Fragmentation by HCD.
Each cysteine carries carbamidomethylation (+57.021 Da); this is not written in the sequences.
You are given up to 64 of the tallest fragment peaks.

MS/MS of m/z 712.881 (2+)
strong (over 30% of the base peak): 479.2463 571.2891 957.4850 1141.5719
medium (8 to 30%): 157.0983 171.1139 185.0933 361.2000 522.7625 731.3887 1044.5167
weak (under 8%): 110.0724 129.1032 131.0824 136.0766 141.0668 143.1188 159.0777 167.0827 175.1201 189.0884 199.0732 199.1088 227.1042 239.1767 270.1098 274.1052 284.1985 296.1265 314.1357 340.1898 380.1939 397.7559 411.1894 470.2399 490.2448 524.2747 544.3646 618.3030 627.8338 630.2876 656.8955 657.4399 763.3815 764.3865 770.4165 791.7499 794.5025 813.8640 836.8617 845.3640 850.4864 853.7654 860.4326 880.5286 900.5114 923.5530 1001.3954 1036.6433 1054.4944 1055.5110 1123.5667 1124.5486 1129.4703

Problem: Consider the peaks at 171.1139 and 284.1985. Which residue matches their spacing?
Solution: A difference of 113.0846 is observed; it matches leucine or isoleucine (L/I), residue mass 113.0841.

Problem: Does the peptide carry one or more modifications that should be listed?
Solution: Nope.

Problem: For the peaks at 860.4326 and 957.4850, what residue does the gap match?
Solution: With a residue mass of 97.0528, proline (P) matches the gap of 97.0524.

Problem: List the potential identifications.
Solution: GLIPSPELQEWR
Probability correct: 0.90

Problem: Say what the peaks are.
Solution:
m/z 143.1188: a2
m/z 157.0983: internal-PS-CO
m/z 167.0827: internal-PS-H2O
m/z 171.1139: b2
m/z 175.1201: y1
m/z 185.0933: internal-PS
m/z 199.1088: internal-PE-CO
m/z 227.1042: internal-PE
m/z 284.1985: b3
m/z 296.1265: internal-SPE-H2O
m/z 314.1357: internal-SPE
m/z 340.1898: internal-PEL
m/z 361.2000: y2
m/z 411.1894: internal-PSPE
m/z 470.2399: y7-H2O^2+
m/z 479.2463: y7^2+
m/z 490.2448: y3
m/z 522.7625: y8^2+
m/z 524.2747: internal-PSPEL
m/z 571.2891: y9^2+
m/z 618.3030: y4
m/z 627.8338: y10^2+
m/z 731.3887: y5
m/z 860.4326: y6
m/z 957.4850: y7
m/z 1044.5167: y8
m/z 1123.5667: y9-H2O
m/z 1124.5486: y9-NH3
m/z 1141.5719: y9

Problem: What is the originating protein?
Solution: 55 kDa erythrocyte membrane protein (MPP1, Q00013), residues 216 to 227; the same sequence is also encoded elsewhere (other genes: 1).

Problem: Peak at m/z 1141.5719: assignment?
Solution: m/z 1141.5719 represents y9, namely the last 9 residues (PSPELQEWR), charge 1+.

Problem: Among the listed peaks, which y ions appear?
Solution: y1, y2, y3, y4, y5, y6, y7, y8, y9 and y10.